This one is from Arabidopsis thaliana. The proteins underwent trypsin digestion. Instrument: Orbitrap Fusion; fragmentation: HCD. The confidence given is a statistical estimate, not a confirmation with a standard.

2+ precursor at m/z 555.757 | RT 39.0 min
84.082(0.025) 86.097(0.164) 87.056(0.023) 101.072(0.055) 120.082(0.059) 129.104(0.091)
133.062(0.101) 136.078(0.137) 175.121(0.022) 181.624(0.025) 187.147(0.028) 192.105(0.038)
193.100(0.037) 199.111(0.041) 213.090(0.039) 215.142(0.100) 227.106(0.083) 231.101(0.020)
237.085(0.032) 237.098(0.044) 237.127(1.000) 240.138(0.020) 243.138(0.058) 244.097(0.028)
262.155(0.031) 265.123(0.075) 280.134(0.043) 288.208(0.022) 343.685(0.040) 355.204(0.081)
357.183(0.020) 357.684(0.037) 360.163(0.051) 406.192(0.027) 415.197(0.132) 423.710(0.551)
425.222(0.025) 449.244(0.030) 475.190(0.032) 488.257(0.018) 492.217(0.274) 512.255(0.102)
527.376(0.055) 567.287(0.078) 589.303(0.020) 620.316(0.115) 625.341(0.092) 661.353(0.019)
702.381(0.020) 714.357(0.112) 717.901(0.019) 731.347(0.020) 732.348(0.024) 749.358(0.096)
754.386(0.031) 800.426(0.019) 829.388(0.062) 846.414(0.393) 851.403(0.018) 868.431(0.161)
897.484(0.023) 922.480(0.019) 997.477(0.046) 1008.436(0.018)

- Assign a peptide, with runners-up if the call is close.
  TYPEKPDFN (confidence 0.99)

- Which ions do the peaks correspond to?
  y1 133.062
y2 280.134
y4 492.217
y5 620.316
y6 749.358
y7 846.414
y7++ 423.710
b2 265.123
y4-NH3 475.190
y6-H2O 731.347
y7-NH3 829.388
y7-NH3++ 415.197
a2 237.127
internal-PE-CO 199.111
internal-PD 213.090
internal-PE 227.106
internal-PEK 355.204
internal-PDF 360.163
internal-KPDF 488.257
internal-PEKPD 567.287
internal-PEKPDF 714.357
imm(K-NH3) 84.082
imm(N) 87.056
imm(F) 120.082
imm(Y) 136.078

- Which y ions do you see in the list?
  y1, y2, y4, y5, y6 and y7.

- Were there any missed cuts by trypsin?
  Zero missed sites.